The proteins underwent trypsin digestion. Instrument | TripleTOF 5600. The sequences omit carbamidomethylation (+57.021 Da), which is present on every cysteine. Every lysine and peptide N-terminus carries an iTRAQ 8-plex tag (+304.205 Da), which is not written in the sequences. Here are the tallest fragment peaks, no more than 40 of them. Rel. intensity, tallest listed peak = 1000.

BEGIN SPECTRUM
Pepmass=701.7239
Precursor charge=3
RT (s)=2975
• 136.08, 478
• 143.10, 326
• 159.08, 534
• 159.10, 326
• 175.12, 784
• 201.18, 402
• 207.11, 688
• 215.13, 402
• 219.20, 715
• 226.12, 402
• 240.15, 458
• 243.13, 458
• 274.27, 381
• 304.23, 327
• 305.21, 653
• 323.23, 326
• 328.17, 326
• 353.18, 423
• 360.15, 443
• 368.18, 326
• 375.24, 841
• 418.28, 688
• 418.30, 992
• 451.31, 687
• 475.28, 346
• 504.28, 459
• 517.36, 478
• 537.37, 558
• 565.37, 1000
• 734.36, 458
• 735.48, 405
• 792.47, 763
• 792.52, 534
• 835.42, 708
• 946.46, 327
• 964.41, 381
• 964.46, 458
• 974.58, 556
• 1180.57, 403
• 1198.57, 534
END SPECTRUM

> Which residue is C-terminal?
It is arginine (R).

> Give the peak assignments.
y1+ at 175.12; tag ion at 305.21; y3+ at 375.24; b1+ at 418.30; y4+ at 504.28; a2+ at 537.37; b2+ at 565.37; y6+ at 734.36; b4+ at 735.48; y7+ at 835.42; y8-H2O+ at 946.46; y8+ at 964.46; y10-H2O+ at 1180.57; y10+ at 1198.57

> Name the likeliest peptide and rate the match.
LFIGGLSFETTEESLR, 0.99

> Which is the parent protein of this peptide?
Heterogeneous nuclear ribonucleoproteins A2/B1 (HNRNPA2B1, A0ABI7XMH4), residues 114 to 129.